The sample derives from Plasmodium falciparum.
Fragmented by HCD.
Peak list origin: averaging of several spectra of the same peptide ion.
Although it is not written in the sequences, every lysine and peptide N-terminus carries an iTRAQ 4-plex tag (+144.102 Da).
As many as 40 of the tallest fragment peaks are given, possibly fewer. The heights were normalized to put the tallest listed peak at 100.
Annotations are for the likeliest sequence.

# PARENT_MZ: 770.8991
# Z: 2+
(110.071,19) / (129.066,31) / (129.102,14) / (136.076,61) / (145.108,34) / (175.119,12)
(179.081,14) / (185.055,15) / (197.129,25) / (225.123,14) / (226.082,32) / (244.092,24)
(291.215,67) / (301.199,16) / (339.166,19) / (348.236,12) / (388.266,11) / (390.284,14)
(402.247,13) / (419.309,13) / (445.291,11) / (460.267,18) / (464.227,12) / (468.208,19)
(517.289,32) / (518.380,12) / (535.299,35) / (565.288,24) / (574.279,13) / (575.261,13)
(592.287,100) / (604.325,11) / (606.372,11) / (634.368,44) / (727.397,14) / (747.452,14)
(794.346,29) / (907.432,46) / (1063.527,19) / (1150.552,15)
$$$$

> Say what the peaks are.
- 175.12: y1 +R
- 464.23: y4 +MSA
- 592.29: y5 +Q
- 794.35: y7 +SD
- 907.43: y8 +L
- 1063.53: y10 +GV
- 1150.55: y11 +S
- 535.30: b4
- 634.37: b5 +V
- 747.45: b6 +L
- 574.28: y5-H2O
- 575.26: y5-NH3
- 460.27: b3-H2O
- 517.29: b4-H2O
- 606.37: a5
- 244.09: int(DQ)
- 145.11: tag ion

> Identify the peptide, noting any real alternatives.
1. FVSGVLSDQMSAR [high, 99%]

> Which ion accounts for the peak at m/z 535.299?
Assignment for m/z 535.299: b4, i.e. the first 4 residues (FVSG), charge 1+.

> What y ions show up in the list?
y1, y4, y5, y7, y8, y10 and y11.

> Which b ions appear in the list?
b4, b5 and b6.